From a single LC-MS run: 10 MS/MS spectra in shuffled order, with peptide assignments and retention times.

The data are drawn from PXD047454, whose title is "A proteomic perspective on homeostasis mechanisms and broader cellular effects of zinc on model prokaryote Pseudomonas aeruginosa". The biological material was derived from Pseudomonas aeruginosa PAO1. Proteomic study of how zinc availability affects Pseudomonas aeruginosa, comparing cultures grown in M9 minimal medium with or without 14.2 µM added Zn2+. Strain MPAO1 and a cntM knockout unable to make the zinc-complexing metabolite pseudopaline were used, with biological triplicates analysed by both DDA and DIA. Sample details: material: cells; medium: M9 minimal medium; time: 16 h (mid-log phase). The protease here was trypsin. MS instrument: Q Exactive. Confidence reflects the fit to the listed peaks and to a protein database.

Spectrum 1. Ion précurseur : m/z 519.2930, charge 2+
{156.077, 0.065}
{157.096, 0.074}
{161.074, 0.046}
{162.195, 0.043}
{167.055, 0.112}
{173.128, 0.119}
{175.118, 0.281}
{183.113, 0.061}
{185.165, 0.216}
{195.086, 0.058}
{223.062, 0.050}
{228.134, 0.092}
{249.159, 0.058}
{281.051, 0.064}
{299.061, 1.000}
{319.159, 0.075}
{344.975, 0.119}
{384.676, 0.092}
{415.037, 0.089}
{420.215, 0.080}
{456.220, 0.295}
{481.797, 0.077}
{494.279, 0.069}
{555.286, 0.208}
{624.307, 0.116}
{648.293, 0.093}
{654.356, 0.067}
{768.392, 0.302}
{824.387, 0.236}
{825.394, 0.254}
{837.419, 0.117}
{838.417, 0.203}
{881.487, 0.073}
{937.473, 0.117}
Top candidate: GVLNVVHGDK (confidence 90%)
Explained peaks: 157.10 (b2), 319.16 (y3), 456.22 (y4), 555.29 (y5), 654.36 (y6), 768.39 (y7), 881.49 (y8)
Elution time: 57.7 minutes

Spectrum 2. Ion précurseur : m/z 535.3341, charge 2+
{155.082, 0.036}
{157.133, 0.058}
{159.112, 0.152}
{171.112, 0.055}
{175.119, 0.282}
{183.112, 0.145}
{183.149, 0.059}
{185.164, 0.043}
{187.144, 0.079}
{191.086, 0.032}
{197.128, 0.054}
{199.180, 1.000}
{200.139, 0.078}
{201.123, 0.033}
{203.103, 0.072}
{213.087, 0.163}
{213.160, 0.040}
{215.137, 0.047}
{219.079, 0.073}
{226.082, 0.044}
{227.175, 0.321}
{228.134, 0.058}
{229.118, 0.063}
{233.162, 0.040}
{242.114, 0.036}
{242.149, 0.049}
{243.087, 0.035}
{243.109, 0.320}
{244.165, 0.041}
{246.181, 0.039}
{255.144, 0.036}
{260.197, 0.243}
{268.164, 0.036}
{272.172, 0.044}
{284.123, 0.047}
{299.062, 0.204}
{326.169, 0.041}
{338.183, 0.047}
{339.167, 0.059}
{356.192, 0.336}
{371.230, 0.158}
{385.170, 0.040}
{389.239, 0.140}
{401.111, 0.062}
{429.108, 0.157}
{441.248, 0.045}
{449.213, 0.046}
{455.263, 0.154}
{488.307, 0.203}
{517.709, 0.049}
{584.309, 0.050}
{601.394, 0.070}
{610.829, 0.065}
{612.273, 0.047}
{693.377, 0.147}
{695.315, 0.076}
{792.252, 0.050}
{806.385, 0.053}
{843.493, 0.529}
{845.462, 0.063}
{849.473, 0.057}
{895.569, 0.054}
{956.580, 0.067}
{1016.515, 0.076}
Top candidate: IINQLVELK (confidence 99%)
Explained peaks: 199.18 (a2), 227.18 (b2), 260.20 (y2), 356.19 (internal INQ), 371.23 (y3-H2O), 389.24 (y3), 455.26 (internal NQLV), 488.31 (y4), 601.39 (y5), 843.49 (y7), 956.58 (y8)
Elution time: 111.1 minutes

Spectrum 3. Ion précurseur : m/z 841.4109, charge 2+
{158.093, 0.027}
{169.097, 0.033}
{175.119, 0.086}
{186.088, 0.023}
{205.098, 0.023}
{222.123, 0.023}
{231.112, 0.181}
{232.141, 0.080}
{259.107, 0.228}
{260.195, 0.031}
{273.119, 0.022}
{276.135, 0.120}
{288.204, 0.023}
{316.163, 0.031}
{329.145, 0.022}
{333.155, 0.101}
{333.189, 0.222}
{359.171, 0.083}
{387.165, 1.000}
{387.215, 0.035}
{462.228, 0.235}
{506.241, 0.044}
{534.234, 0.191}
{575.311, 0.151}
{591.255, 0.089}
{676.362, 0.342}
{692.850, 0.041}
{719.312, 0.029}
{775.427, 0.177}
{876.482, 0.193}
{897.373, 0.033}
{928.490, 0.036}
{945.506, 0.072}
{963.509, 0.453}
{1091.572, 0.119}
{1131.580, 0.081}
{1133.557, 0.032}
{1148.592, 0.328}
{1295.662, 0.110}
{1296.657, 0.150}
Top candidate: [Gln->pyro-Glu]-QFQFGQSTVTLETGR (confidence 99%)
Explained peaks: 158.09 (y1-NH3), 175.12 (y1), 186.09 (internal GQ), 205.10 (internal FG), 231.11 (a2), 232.14 (y2), 259.11 (b2), 273.12 (internal GQS), 276.14 (internal FQ), 316.16 (y3-NH3), 333.16 (internal QFG), 333.19 (y3), 359.17 (a3), 387.17 (b3), 462.23 (y4), 506.24 (a4), 534.23 (b4), 575.31 (y5), 591.26 (b5), 676.36 (y6), 719.31 (b6), 775.43 (y7), 876.48 (y8), 945.51 (y9-H2O), 963.51 (y9), 1091.57 (y10), 1131.58 (y11-NH3), 1148.59 (y11), 1295.66 (y12), 1296.66 (y12 M+1)
Elution time: 153.2 minutes

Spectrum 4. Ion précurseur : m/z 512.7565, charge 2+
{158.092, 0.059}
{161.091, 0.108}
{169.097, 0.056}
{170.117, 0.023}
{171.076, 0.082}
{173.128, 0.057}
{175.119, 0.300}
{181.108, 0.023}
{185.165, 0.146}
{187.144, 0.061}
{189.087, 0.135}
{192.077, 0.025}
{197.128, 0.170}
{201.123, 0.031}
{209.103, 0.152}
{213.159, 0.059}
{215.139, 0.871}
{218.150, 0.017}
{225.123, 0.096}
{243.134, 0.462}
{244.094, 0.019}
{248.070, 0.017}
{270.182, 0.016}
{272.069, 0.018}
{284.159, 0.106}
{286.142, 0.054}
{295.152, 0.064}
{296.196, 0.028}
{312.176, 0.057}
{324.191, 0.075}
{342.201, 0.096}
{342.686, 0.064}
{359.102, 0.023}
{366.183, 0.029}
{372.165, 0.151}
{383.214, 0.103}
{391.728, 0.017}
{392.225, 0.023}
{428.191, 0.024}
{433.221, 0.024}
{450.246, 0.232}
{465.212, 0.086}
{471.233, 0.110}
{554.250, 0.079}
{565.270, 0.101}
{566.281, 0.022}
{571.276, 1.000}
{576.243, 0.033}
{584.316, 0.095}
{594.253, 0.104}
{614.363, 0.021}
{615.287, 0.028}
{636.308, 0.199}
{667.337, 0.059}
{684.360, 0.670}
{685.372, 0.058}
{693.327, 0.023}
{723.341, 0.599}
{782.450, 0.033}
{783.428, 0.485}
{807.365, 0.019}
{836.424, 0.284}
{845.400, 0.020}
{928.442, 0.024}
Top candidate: STLSADQFR (confidence 99%)
Explained peaks: 158.09 (y1-NH3), 161.09 (a2), 171.08 (b2-H2O), 175.12 (y1), 189.09 (b2), 284.16 (b3-H2O), 433.22 (y3-NH3), 450.25 (y3), 565.27 (y4), 636.31 (y5), 723.34 (y6), 836.42 (y7)
Probable second peptide in the scan: AHYVLM[Oxidation]NVEC[Carbamidomethyl]SAK (3+), giving 209.10 (b2), 218.15 (y2), 372.17 (b3), 465.21 (y4), 471.23 (b4), 584.32 (b5), 594.25 (y5), 693.33 (y6), 807.37 (y7), 845.40 (b7)
Elution time: 68.1 minutes

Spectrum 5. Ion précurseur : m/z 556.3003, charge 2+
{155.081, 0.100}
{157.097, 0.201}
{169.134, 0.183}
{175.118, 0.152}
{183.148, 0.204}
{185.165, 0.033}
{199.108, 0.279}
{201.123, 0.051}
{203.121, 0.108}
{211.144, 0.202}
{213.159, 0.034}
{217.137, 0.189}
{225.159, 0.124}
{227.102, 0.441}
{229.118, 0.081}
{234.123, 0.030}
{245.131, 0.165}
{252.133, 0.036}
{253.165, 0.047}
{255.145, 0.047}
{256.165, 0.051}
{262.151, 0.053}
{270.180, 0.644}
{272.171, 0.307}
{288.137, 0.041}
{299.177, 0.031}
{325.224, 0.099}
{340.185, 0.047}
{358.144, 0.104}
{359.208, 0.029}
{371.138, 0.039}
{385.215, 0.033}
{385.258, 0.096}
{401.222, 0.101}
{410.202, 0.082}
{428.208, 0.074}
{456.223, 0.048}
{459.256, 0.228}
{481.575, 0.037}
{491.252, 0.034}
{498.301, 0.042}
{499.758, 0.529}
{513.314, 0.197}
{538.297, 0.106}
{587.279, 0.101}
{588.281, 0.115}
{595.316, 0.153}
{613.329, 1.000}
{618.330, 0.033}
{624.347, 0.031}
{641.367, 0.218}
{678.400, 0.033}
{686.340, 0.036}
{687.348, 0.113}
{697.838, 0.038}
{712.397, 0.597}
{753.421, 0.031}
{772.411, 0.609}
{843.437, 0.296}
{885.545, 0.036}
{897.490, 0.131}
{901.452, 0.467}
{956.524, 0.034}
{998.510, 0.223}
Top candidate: IPEMQQLPR (confidence 99%)
Explained peaks: 175.12 (y1), 183.15 (a2), 211.14 (b2), 255.15 (y2-NH3), 272.17 (y2), 340.19 (b3), 358.14 (internal PEM), 385.26 (y3), 499.76 (y8²⁺), 513.31 (y4), 624.35 (y5-NH3), 641.37 (y5), 772.41 (y6), 901.45 (y7), 998.51 (y8)
Probable second peptide in the scan: GVLMVGPPGTGK (2+), giving 157.10 (b2), 270.18 (b3), 401.22 (b4), 459.26 (y5), 613.33 (y7), 712.40 (y8), 843.44 (y9), 956.52 (y10)
Elution time: 90.1 minutes

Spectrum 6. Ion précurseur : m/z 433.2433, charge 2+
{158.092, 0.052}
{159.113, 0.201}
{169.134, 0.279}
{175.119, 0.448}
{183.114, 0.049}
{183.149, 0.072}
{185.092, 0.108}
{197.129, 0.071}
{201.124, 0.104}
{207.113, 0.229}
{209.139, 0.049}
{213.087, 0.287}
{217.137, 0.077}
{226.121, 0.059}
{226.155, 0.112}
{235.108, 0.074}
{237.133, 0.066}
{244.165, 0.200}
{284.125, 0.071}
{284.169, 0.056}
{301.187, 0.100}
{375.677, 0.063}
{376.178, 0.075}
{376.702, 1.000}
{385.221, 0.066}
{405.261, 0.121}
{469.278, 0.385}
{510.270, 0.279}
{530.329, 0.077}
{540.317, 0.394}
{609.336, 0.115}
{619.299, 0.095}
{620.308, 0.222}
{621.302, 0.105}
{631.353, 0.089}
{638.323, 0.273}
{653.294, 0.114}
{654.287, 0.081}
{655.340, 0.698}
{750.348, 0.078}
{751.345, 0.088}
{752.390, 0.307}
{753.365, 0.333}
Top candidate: LPDAPAGPK (confidence 99%)
Explained peaks: 183.15 (a2), 185.09 (internal PD-CO), 213.09 (internal PD), 226.16 (y2-H2O), 244.17 (y2), 284.13 (internal PDA), 301.19 (y3), 376.70 (y8²⁺), 469.28 (y5), 540.32 (y6), 638.32 (y7-NH3), 655.34 (y7), 752.39 (y8)
Elution time: 43.3 minutes

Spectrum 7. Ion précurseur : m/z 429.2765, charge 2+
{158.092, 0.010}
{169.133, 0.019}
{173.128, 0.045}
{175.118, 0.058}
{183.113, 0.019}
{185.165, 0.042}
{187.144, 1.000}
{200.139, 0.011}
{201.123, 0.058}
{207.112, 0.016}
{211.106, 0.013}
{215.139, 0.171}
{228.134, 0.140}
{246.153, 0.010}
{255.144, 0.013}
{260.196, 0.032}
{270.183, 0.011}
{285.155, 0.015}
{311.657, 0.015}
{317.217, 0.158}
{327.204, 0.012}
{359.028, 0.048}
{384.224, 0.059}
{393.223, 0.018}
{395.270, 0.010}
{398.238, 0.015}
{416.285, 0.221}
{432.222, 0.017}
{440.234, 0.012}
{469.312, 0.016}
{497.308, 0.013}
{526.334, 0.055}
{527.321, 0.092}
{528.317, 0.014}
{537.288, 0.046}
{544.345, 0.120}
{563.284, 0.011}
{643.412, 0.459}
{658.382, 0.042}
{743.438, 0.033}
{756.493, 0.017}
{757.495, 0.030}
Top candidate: TLVQVGLK (confidence 99%)
Explained peaks: 187.14 (a2), 200.14 (internal VQ-CO), 215.14 (b2), 228.13 (internal VQ), 260.20 (y2), 285.16 (internal QVG), 317.22 (y3), 327.20 (internal VQV), 384.22 (internal VQVG), 398.24 (internal QVGL), 416.29 (y4), 527.32 (y5-NH3), 544.35 (y5), 643.41 (y6), 756.49 (y7)
Elution time: 81.9 minutes

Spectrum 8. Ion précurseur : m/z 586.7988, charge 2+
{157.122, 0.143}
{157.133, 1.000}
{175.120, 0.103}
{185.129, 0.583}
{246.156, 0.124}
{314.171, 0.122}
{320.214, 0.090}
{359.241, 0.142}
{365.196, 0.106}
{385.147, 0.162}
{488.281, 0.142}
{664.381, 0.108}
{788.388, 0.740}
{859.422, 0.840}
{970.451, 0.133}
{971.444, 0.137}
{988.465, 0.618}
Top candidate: ALEAGNEELAR (confidence 99%)
Explained peaks: 157.13 (a2), 175.12 (y1), 185.13 (b2), 246.16 (y2), 314.17 (b3), 359.24 (y3), 488.28 (y4), 788.39 (y7), 859.42 (y8), 970.45 (y9-H2O), 971.44 (y9-NH3), 988.47 (y9)
Elution time: 56.9 minutes

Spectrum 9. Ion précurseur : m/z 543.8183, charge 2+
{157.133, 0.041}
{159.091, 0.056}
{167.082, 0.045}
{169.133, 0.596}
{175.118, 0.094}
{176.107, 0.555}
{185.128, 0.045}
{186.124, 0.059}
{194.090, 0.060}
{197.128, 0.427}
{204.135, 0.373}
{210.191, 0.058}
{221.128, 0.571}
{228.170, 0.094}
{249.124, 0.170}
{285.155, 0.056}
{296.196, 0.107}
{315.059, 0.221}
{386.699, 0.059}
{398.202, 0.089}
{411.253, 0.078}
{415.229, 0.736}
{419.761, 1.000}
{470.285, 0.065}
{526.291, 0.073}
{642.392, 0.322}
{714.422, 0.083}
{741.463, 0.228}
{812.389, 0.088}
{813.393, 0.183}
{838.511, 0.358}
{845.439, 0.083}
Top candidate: FTPVVKPNGK (confidence 99%)
Explained peaks: 169.13 (internal PV-CO), 186.12 (y2-H2O), 197.13 (internal PV), 204.14 (y2), 221.13 (a2), 228.17 (internal VK), 249.12 (b2), 296.20 (internal PVV), 398.20 (y4-NH3), 411.25 (y8-NH3²⁺), 415.23 (y4), 419.76 (y8²⁺), 470.29 (y9²⁺), 642.39 (y6), 741.46 (y7), 838.51 (y8)
Elution time: 39.3 minutes

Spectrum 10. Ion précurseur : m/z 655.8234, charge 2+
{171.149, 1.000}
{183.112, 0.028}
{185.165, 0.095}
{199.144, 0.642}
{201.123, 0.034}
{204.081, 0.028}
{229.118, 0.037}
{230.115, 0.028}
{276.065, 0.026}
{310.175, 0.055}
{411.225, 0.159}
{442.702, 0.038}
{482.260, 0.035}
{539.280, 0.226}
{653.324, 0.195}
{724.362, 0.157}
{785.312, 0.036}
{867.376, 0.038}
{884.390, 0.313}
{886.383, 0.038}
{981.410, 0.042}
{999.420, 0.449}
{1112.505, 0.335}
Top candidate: VVLDC[Carbamidomethyl]ANGATYK (confidence 99%)
Explained peaks: 171.15 (a2), 199.14 (b2), 201.12 (internal LD-CO), 229.12 (internal LD), 230.12 (internal GAT), 276.07 (internal DC[Carbamidomethyl]), 310.18 (y2), 411.23 (y3), 442.70 (y8²⁺), 482.26 (y4), 539.28 (y5), 653.32 (y6), 724.36 (y7), 867.38 (y8-NH3), 884.39 (y8), 981.41 (y9-H2O), 999.42 (y9), 1112.51 (y10)
Elution time: 64.1 minutes